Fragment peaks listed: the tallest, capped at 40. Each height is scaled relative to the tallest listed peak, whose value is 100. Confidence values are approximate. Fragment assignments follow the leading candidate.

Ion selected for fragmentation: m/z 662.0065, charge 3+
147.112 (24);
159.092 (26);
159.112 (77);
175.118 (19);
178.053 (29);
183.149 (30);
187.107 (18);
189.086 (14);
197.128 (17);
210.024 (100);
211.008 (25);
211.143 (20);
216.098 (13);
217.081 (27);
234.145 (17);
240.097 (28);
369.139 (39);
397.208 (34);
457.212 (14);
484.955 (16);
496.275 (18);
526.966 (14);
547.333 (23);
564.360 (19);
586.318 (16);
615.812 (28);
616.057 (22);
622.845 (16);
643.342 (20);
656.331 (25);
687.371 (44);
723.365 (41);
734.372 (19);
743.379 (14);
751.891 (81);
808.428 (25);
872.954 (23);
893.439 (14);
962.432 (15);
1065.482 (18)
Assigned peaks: 175.118 -> y(1) +R; 622.845 -> y(10)^2+; 687.371 -> y(11)^2+ +E; 751.891 -> y(12)^2+ +E; 808.428 -> y(13)^2+ +I; 872.954 -> y(14)^2+ +E; 240.097 -> b(2) +[Gln->pyro-Glu]-QQ; 369.139 -> b(3) +E; 743.379 -> y(6)-H2O; 656.331 -> p-NH3^3+
Putative IDs:
* [Gln->pyro-Glu]-QQEIEEKLIEEETARR	90%
Modified residues: cyclisation to pyroglutamate on the N-terminus | Calculated mass: 1982.9909 Da | Intensity explained: 29% | Bonds covered: 6 of 15 | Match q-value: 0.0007 | Precursor neutral mass: 1982.998 Da

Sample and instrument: Organisms in this study: Homo sapiens and Mus musculus. Protease used: trypsin. The spectra were recorded on Q Exactive.